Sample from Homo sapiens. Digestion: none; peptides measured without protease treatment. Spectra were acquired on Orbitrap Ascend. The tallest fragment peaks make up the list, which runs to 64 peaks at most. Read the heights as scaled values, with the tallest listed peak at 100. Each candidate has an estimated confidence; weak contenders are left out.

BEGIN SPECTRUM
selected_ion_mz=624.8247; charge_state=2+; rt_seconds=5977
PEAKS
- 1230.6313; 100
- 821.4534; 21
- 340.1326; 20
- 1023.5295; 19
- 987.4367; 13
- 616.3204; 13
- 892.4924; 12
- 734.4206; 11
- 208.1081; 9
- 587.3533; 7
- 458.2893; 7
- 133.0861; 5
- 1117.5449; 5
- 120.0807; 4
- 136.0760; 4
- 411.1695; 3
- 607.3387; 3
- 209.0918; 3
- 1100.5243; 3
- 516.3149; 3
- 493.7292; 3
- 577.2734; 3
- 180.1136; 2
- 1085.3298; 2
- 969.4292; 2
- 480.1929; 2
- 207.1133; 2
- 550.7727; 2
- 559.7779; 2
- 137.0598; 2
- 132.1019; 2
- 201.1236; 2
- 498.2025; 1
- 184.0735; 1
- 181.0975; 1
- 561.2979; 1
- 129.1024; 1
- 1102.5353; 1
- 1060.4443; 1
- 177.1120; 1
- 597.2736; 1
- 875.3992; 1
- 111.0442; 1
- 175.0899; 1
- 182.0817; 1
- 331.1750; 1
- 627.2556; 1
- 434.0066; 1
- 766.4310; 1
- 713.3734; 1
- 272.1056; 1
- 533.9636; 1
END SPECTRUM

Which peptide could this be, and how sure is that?
QPMASFARDLL, firm

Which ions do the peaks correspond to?
y1+ +L at 132.10, y4+ +RDL at 516.31, y5+ +A at 587.35, y6+ +F at 734.42, y7+ +S at 821.45, y8+ +A at 892.49, y9+ +M at 1023.53, b10+ at 1117.54, b2-H2O+ at 208.11, b2-NH3+ at 209.09, b3-NH3+ at 340.13, b4-NH3+ at 411.17, b5-NH3+ at 498.20, b9-NH3+ at 987.44, b9-H2O++ at 493.73, b10-NH3+ at 1100.52, immonium F at 120.08